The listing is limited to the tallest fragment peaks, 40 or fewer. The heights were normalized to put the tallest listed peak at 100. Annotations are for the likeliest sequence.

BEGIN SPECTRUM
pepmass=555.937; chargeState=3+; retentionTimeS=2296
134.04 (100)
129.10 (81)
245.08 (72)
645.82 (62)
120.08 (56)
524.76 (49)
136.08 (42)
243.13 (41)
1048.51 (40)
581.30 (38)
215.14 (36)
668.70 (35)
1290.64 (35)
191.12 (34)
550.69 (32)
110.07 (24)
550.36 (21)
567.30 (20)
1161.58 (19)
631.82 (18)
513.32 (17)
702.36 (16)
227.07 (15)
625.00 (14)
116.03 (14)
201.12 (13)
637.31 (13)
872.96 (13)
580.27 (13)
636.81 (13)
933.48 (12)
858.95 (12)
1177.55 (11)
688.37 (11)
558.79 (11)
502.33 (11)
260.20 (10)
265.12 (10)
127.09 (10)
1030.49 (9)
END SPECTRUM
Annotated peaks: y1 +D at 134.04, b2 +LE at 243.13, b7 at 933.48, b8 +D at 1048.51, b8++ at 524.76, b9 +L at 1161.58, b9++ at 581.30, b10 +E at 1290.64, b10++ at 645.82, b11++ +L at 702.36, y1-H2O at 116.03, y2-H2O at 245.08, b8-H2O at 1030.49, b10-H2O++ at 636.81, b10-NH3++ at 637.31, a2 at 215.14, imm(Y) at 136.08
Likeliest peptide: LEKRYNEDLELED - near certain, 99%
Modified residues: none
Formula: C71H112N18O28
Theoretical neutral mass: 1664.7893 Da
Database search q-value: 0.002
Protein match: Proteasome subunit alpha type-2 (PSMA2, P25787)
Observed mass: 1664.789 Da
Residues whose order the peaks leave open: L1-E2, K3-E7

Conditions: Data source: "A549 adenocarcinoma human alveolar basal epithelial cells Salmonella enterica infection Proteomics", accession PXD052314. The study covers Escherichia coli and Homo sapiens. Sample conditions: strain: A549; material: cells. Prep note: protease digestion skipped. Run on Orbitrap Exploris 480, fragmented with HCD.